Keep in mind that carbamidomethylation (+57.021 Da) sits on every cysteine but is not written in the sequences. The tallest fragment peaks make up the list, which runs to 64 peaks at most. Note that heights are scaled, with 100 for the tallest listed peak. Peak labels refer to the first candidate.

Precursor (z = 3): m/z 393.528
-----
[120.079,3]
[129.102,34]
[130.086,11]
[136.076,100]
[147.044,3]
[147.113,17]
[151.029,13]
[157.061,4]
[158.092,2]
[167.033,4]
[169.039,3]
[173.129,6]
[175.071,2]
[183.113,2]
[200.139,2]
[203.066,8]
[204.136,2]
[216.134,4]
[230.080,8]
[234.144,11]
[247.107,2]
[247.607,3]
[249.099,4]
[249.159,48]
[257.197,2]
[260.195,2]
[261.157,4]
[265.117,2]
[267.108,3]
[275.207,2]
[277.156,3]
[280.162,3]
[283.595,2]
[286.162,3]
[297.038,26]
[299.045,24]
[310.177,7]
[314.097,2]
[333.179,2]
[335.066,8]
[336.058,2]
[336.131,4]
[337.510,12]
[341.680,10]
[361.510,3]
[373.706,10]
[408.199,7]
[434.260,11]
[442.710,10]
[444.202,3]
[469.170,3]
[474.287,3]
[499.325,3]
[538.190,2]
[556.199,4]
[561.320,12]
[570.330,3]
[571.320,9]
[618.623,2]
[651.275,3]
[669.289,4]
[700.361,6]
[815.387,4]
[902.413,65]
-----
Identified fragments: 147.113 = y1 +K; 234.144 = y2 +S; 434.260 = y4 +SL; 571.320 = y5 +H; 286.162 = y5++; 700.361 = y6 +E; 815.387 = y7 +D; 408.199 = y7++; 902.413 = y8 +S; 277.156 = b2 +YI; 129.102 = y1-H2O; 130.086 = y1-NH3; 216.134 = y2-H2O; 341.680 = y6-H2O++; 442.710 = y8-H2O++; 249.159 = a2; 175.071 = internal-SD-CO; 203.066 = internal-SD; 249.099 = internal-EH-H2O; 267.108 = internal-EH; 469.170 = internal-SDEH; 136.076 = Y immonium
Peptide candidates:
* YISDEHSLSK - near certain
Mods: none
Formula: C51H79N13O19
Calculated monoisotopic mass: 1177.5615 Da
Matched intensity: 64%
Backbone bonds with an ion: 7 of 9
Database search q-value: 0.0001
Neutral mass: 1177.562 Da

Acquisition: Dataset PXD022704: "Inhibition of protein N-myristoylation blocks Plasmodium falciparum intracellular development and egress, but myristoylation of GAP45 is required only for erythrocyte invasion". The sample was taken from Plasmodium falciparum 3D7. Experimental condition: strain: 3D7; material: schizont-stage parasites (saponin-lysed infected erythrocytes); treatment: vehicle (DMSO); time: 11 hours labelling, 34 to 45 hours post-invasion; medium: RPMI 1640 with Albumax II; extract: YnMyr-labelled proteins, neutravidin enriched. Peptides were produced with trypsin as the protease. Mass spectrometer: Q Exactive.